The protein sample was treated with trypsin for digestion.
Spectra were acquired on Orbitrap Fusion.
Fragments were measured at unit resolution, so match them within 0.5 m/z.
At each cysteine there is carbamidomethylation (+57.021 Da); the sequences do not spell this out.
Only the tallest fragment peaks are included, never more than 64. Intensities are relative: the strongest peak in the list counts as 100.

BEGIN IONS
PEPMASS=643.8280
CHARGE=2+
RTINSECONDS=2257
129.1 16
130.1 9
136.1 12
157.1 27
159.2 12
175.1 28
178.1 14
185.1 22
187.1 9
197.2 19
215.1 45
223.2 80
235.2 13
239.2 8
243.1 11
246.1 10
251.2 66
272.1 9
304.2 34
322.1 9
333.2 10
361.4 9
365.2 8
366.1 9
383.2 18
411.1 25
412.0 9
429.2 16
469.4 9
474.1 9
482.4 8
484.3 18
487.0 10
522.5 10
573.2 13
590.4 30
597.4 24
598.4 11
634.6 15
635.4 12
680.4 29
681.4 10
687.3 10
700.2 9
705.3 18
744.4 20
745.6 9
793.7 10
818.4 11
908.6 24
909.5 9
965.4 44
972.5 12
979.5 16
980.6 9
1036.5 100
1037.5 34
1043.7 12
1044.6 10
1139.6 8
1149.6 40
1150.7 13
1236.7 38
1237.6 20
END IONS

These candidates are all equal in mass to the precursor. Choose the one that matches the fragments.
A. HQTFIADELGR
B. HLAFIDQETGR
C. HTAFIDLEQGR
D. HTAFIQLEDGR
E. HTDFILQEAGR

B, peptide HLAFIDQETGR. Count of matched b and y ions: 3 for A, 11 for B, 3 for C, 3 for D and 3 for E.

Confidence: secure, 99%
Marked peaks:
175.1  y1 +R
333.2  y3 +TG
590.4  y5 +QE
705.3  y6 +D
818.4  y7 +I
965.4  y8 +F
1036.5  y9 +A
1149.6  y10 +L
251.2  b2 +HL
322.1  b3 +A
469.4  b4 +F
157.1  y1-H2O
215.1  y2-NH3
687.3  y6-H2O
304.2  b3-H2O
223.2  a2
1037.5  y9 isotope
1150.7  y10 isotope